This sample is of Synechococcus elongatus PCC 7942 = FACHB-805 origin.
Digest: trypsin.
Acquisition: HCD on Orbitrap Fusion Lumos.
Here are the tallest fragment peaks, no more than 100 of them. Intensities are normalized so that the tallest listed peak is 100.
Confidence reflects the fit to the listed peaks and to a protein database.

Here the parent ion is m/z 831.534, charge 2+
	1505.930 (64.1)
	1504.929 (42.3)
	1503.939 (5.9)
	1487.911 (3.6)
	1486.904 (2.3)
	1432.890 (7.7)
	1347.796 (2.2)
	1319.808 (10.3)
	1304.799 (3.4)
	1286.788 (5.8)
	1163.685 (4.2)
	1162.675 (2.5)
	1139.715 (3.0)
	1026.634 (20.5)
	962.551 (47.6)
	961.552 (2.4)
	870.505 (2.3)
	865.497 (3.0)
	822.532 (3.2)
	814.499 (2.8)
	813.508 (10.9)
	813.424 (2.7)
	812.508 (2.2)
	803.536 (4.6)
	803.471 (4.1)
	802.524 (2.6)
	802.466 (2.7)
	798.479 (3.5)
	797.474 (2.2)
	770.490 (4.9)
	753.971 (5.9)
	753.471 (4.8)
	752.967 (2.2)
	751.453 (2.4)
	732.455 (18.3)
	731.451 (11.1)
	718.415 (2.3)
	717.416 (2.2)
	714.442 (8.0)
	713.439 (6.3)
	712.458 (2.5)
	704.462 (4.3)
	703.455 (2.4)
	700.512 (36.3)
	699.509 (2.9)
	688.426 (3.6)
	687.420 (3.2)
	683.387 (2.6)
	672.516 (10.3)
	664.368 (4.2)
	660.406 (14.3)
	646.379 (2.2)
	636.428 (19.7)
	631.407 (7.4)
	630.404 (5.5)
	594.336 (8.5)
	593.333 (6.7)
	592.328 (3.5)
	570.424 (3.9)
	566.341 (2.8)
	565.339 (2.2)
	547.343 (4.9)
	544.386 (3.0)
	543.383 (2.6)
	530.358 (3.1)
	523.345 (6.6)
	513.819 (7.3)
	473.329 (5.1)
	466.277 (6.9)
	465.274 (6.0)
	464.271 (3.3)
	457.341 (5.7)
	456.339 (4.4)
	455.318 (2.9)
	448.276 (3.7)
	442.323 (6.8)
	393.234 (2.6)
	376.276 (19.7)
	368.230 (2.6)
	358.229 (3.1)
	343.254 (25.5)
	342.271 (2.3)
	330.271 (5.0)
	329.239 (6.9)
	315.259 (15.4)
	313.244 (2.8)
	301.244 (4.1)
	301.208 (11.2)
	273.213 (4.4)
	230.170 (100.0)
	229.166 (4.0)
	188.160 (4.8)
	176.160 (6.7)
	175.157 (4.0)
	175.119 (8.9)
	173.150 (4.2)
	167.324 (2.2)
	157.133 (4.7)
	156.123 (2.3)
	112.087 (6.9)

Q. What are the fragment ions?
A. 376.276 (y1+) | 523.345 (y2+) | 636.428 (y3+) | 751.453 (y4+) | 865.497 (y6+) | 962.551 (y7+) | 1319.808 (y8+) | 660.406 (y8++) | 343.254 (b1+) | 700.512 (b2+) | 1026.634 (b6+) | 513.819 (b6++) | 1139.715 (b7+) | 1286.788 (b8+) | 315.259 (a1+) | 672.516 (a2+) | 822.532 (prec-H2O++) | 230.170 (cleaved tag)

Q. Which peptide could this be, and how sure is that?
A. [TMT6plex]-IK[TMT6plex]PGGDIFK[TMT6plex]
ID confidence: 99%

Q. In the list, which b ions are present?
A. b1, b2, b6, b7 and b8.